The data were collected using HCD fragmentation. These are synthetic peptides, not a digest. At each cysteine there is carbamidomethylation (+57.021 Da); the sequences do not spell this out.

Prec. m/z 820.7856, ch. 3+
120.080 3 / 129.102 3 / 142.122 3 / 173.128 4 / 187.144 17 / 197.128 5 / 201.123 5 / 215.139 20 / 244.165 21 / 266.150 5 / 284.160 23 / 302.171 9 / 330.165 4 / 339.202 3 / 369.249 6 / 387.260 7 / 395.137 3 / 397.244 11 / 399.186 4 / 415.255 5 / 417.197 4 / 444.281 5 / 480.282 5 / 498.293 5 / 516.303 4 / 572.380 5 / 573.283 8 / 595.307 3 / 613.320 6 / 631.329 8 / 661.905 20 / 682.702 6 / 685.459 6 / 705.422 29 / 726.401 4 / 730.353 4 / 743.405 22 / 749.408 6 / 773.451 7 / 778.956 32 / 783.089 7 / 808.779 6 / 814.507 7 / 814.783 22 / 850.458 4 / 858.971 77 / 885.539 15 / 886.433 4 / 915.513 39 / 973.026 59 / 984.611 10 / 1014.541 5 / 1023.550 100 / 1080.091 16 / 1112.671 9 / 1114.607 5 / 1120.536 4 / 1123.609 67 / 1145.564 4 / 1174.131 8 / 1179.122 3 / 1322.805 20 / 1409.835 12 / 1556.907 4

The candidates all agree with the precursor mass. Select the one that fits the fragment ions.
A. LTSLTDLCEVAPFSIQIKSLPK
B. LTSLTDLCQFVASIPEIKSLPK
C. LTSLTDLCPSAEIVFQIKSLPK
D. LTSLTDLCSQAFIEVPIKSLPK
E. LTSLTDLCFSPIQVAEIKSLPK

LTSLTDLCFSPIQVAEIKSLPK, candidate E. Matched b and y ions: 18 for A, 19 for B, 18 for C, 18 for D and 26 for E.

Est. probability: 99%
Ions assigned: y2 (244.17), y4 (444.28), y5 (572.38), y6 (685.46), y7 (814.51), y8 (885.54), y9 (984.61), y10 (1112.67), y12 (1322.81), y12 2+ (661.91), y13 (1409.84), y13 2+ (705.42), y14 (1556.91), y14 2+ (778.96), y15 2+ (858.97), y16 2+ (915.51), y17 2+ (973.03), y18 2+ (1023.55), y19 2+ (1080.09), y20 2+ (1123.61), y20 3+ (749.41), y21 2+ (1174.13), y21 3+ (783.09), b2 (215.14), b3 (302.17), b4 (415.26), b5 (516.30), b6 (631.33), y1-H2O (129.10), y15-NH3 2+ (850.46), y18-H2O 2+ (1014.54), y20-H2O 2+ (1114.61), b2-H2O (197.13), b3-H2O (284.16), b4-H2O (397.24), b5-H2O (498.29), b6-H2O (613.32), b7-H2O (726.40), b8-H2O (886.43), b10-H2O (1120.54), a2 (187.14), a4 (387.26), prec-H2O 3+ (814.78), internal SL-CO (173.13), internal SL (201.12), internal LTD (330.17), internal PIQ (339.20), internal CFS (395.14), internal SLTD (417.20), imm(F) (120.08)